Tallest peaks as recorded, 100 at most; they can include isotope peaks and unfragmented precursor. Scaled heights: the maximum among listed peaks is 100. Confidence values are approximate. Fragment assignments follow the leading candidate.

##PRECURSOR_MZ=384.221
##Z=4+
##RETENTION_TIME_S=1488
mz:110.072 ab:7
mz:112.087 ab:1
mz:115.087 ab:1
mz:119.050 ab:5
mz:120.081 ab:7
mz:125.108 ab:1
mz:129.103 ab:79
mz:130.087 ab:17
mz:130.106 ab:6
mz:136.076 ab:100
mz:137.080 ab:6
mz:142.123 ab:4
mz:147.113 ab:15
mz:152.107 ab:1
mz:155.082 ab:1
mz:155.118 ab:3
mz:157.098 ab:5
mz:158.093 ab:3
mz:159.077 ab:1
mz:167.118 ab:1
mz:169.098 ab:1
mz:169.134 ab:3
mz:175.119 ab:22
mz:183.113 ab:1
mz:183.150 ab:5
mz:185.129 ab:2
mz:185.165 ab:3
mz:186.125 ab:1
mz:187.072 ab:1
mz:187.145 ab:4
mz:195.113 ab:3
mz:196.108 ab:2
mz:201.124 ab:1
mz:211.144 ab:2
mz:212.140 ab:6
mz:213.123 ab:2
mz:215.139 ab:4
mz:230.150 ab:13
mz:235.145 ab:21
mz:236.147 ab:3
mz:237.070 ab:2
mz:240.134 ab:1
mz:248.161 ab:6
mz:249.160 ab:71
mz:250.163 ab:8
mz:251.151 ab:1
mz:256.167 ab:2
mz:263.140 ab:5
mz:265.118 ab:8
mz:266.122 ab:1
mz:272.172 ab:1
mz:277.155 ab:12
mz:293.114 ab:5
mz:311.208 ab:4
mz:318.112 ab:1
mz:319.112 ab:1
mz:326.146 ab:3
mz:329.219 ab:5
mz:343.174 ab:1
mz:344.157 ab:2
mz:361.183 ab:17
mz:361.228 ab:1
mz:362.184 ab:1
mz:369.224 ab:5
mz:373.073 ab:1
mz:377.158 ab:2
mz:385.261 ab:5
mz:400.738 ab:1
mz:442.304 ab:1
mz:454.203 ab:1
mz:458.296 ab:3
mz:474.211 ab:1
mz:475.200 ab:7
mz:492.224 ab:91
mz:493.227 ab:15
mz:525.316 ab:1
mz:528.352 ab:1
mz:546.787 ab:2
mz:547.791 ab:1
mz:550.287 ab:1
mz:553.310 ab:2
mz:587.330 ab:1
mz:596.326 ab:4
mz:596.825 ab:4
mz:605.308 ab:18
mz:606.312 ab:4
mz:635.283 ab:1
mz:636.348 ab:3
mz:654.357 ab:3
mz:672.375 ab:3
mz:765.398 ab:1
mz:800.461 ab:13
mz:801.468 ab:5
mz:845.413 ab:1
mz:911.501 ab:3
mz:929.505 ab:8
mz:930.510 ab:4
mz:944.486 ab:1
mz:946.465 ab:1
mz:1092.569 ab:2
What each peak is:
147.113,y1 +K
248.161,y2 +T
458.296,y4 +PL
800.461,y7 +GER
400.738,y7 2+
929.505,y8 +E
1092.569,y9 +Y
546.787,y9 2+
596.326,y10 2+ +V
215.139,b2 +TI
442.304,b4 +KV
129.103,y1-H2O
130.087,y1-NH3
230.150,y2-H2O
911.501,y8-H2O
187.145,a2
343.174,internal GER
112.087,imm R-NH3
136.076,imm Y
130.106,y1-H2O 13C
137.080,imm Y 13C
596.825,y10 2+ 13C
801.468,y7 13C
930.510,y8 13C
Top candidate: TIKVYEGERPLTK
Conf.: 0.99
Modifications: none
Monoisotopic mass: 1532.8562 Da
Explained intensity: 40%
Backbone bonds with an ion: 8 of 12
Observed mass: 1532.855 Da

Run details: Taxonomy: Homo sapiens. Spectra were acquired by HCD fragmentation.